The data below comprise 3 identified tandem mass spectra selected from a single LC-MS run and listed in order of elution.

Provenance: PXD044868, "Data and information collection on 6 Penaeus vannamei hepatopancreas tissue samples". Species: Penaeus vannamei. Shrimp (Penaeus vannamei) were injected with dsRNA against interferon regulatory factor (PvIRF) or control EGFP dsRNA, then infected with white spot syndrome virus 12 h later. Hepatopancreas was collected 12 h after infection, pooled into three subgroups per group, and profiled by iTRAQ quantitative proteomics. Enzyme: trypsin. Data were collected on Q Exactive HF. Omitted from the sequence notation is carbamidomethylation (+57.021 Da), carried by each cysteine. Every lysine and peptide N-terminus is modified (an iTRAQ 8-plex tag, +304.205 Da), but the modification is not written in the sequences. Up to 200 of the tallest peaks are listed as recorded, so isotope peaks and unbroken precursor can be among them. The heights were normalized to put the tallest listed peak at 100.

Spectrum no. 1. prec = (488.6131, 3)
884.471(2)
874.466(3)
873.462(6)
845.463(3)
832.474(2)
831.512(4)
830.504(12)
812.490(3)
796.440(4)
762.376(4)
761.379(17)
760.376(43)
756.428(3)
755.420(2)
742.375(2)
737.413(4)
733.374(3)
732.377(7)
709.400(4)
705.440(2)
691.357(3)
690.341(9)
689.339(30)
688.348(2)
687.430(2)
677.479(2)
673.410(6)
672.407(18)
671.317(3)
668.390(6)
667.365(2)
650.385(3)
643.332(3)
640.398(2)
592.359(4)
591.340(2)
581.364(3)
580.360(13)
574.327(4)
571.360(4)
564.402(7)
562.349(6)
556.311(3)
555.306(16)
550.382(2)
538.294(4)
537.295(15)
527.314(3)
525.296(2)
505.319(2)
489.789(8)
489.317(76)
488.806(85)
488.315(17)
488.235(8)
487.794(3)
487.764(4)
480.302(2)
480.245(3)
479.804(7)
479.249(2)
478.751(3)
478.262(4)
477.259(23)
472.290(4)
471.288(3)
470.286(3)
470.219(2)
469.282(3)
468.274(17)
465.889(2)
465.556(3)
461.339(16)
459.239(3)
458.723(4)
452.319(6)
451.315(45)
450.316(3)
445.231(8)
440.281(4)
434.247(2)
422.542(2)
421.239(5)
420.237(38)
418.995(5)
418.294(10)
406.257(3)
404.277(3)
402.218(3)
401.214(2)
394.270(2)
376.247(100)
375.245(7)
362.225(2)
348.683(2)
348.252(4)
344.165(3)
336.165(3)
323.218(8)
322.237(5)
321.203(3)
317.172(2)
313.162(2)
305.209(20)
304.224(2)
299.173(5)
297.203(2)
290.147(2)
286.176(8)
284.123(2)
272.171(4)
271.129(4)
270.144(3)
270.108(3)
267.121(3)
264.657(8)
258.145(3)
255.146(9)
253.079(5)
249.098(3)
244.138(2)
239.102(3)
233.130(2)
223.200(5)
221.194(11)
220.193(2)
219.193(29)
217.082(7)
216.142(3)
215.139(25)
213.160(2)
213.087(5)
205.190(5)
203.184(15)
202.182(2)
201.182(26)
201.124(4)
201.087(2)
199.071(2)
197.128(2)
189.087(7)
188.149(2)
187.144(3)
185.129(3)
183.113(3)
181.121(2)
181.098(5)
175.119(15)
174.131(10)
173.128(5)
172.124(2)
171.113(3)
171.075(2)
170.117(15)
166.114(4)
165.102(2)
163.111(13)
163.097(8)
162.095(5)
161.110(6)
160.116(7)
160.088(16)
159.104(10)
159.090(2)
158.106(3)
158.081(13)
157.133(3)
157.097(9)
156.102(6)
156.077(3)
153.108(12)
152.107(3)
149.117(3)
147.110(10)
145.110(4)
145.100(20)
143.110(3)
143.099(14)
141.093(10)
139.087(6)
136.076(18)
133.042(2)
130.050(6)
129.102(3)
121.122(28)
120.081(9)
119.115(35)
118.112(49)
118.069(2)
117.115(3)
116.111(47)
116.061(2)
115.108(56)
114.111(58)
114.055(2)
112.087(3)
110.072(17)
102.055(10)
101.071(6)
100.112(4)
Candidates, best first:
- YSLSEEK (fairly high, 90%)
PTMs: only the fixed ones; Share of listed intensity explained: 27%; Protein: Putative plexin-A2 (C7M84_011408, A0A3R7M1H6)
Assignments: 102.055 (imm E); 114.111 (tag reporter); 115.108 (tag reporter); 116.111 (tag reporter); 117.115 (tag reporter); 118.112 (tag reporter); 119.115 (tag reporter); 121.122 (tag reporter); 136.076 (imm Y); 305.209 (tag ion); 440.281 (a1); 451.315 (y1); 452.319 (y1 13C); 468.274 (b1); 527.314 (a2); 537.295 (b2-H2O); 538.294 (b2-H2O 13C); 555.306 (b2); 556.311 (b2 13C); 562.349 (y2-H2O); 580.360 (y2); 581.364 (y2 13C); 640.398 (a3); 650.385 (b3-H2O); 668.390 (b3); 709.400 (y3); 737.413 (b4-H2O); 755.420 (b4); 796.440 (y4); 884.471 (b5)

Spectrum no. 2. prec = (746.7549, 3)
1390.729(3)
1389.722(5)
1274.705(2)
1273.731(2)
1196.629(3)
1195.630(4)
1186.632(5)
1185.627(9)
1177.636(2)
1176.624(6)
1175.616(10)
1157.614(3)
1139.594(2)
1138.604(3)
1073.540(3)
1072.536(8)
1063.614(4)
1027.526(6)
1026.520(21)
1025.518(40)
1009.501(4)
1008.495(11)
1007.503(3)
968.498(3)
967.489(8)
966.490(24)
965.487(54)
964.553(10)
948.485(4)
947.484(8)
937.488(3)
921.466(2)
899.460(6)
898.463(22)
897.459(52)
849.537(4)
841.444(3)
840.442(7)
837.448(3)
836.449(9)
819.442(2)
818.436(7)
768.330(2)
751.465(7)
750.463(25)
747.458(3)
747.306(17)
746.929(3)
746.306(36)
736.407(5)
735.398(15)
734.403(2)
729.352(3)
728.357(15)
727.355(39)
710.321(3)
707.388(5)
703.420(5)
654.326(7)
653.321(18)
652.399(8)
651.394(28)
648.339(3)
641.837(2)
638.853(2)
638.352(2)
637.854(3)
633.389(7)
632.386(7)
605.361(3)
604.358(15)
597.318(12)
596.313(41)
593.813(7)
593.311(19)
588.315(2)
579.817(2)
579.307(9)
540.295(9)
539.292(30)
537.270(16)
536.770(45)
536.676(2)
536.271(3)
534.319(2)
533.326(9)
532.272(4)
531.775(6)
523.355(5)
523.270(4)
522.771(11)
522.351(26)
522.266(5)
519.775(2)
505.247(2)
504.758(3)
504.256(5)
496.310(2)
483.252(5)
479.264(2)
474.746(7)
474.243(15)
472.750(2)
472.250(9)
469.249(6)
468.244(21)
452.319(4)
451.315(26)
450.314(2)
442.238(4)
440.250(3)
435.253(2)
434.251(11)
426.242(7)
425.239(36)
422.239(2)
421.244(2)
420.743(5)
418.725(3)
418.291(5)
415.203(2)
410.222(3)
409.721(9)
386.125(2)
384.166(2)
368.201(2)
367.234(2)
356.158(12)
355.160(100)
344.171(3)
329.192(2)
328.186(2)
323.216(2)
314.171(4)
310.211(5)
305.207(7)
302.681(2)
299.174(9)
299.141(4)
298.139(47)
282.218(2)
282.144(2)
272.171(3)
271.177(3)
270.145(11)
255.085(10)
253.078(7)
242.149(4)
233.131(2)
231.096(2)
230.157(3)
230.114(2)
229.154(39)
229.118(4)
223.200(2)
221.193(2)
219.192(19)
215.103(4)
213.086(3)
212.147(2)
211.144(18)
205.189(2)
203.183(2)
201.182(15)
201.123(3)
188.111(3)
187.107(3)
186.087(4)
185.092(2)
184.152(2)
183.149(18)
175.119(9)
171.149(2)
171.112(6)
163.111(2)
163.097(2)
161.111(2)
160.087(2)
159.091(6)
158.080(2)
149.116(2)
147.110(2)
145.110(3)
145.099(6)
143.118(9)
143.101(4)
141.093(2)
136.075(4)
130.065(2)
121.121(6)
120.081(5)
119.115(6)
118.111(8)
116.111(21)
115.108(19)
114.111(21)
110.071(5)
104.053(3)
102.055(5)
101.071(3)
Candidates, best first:
- EVAMTEPLVDVVEAK (high, 99%)
PTMs: only the fixed ones; Share of listed intensity explained: 30%; Protein: type I protein arginine methyltransferase (C7M84_000925, A0A423TV72)
Assignments: 102.055 (imm E); 104.053 (imm M); 114.111 (tag reporter); 115.108 (tag reporter); 116.111 (tag reporter); 118.111 (tag reporter); 119.115 (tag reporter); 121.121 (tag reporter); 310.211 (internal-PLV); 314.171 (internal-VDV); 328.186 (internal-LVD); 425.239 (internal-PLVD); 426.242 (internal-PLVD 13C); 434.251 (b1); 435.253 (b1 13C); 451.315 (y1); 452.319 (y1 13C); 522.351 (y2); 523.355 (y2 13C); 533.326 (b2); 604.358 (b3); 605.361 (b3 13C); 633.389 (y3-H2O); 651.394 (y3); 652.399 (y3 13C); 735.398 (b4); 736.407 (b4 13C); 750.463 (y4); 751.465 (y4 13C); 818.436 (b5-H2O); 819.442 (b5-H2O 13C); 836.449 (b5); 837.448 (b5 13C); 849.537 (y5); 937.488 (a6); 947.484 (b6-H2O); 948.485 (b6-H2O 13C); 964.553 (y6); 965.487 (b6); 966.490 (b6 13C); 967.489 (b6 13C2); 968.498 (b6 13C3); 1063.614 (y7); 1157.614 (b8-H2O); 1175.616 (b8); 1176.624 (b8 13C); 1177.636 (b8 13C2); 1274.705 (b9); 1389.722 (b10); 1390.729 (b10 13C)

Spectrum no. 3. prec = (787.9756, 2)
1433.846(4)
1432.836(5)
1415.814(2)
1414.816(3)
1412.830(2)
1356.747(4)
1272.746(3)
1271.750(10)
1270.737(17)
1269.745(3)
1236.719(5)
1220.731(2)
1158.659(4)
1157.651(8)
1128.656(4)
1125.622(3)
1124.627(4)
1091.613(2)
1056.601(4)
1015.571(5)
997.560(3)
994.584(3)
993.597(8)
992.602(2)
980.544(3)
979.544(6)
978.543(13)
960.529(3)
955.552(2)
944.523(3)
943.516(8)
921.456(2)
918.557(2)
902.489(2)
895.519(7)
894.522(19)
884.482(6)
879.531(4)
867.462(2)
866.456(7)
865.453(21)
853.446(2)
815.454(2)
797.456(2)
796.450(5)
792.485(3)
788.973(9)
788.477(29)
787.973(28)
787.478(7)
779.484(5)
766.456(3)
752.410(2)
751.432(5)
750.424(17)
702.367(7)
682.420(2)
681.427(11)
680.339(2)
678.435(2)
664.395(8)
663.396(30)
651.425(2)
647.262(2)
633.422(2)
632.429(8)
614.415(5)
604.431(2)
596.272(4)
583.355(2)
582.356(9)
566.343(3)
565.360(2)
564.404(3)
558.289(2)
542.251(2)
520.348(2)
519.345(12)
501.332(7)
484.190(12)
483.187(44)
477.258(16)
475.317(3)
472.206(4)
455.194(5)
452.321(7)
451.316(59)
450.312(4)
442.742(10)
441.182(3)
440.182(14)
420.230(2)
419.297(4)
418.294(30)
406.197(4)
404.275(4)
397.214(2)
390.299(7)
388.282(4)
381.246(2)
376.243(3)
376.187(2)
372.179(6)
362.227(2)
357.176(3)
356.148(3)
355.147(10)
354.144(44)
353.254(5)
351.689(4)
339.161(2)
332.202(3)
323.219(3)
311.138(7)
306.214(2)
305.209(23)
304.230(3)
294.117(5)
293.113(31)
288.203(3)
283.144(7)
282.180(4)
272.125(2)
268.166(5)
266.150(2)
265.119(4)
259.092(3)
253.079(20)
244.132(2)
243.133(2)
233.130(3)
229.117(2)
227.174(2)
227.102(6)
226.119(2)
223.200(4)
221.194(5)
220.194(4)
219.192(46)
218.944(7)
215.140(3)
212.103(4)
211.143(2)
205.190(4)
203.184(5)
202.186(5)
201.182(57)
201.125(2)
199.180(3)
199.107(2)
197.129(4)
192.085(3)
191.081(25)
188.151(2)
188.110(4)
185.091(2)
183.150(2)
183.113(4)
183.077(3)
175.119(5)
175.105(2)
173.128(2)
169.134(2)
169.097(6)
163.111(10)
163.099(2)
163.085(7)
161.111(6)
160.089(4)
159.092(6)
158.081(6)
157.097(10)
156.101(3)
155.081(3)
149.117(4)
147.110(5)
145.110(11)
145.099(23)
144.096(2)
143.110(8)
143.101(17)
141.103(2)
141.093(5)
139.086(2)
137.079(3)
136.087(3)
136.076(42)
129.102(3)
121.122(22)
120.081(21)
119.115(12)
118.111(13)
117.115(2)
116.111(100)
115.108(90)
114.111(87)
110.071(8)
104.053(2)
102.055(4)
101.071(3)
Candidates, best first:
- LTIFDVMK (high, 99%)
PTMs: only the fixed ones; Share of listed intensity explained: 39%; Protein: non-specific serine/threonine protein kinase (C7M84_014206, A0A3R7LZS2)
Assignments: 104.053 (imm M); 114.111 (tag reporter); 115.108 (tag reporter); 116.111 (tag reporter); 117.115 (tag reporter); 118.111 (tag reporter); 119.115 (tag reporter); 121.122 (tag reporter); 305.209 (tag ion); 306.214 (tag ion 13C); 376.187 (internal-IFD); 390.299 (a1); 418.294 (b1); 419.297 (b1 13C); 451.316 (y1); 452.321 (y1 13C); 501.332 (b2-H2O); 519.345 (b2); 520.348 (b2 13C); 582.356 (y2); 583.355 (y2 13C); 604.431 (a3); 614.415 (b3-H2O); 632.429 (b3); 681.427 (y3); 779.484 (b4); 787.973 (parent^2); 788.477 (parent^2 13C); 788.973 (parent^2 13C2); 796.450 (y4); 797.456 (y4 13C); 894.522 (b5); 895.519 (b5 13C); 943.516 (y5); 944.523 (y5 13C); 993.597 (b6); 1056.601 (y6); 1124.627 (b7); 1125.622 (b7 13C); 1157.651 (y7); 1158.659 (y7 13C)
Apparently also in the isolation window: GDPQLSLIPALYNNLK, charge 3, m/z 788.80; its peaks: 477.258 (b2); 564.404 (y2); 702.367 (b4); 792.485 (y4); 815.454 (b5); 902.489 (b6); 955.552 (y5); 1015.571 (b7); 1128.656 (b8); 1236.719 (y8)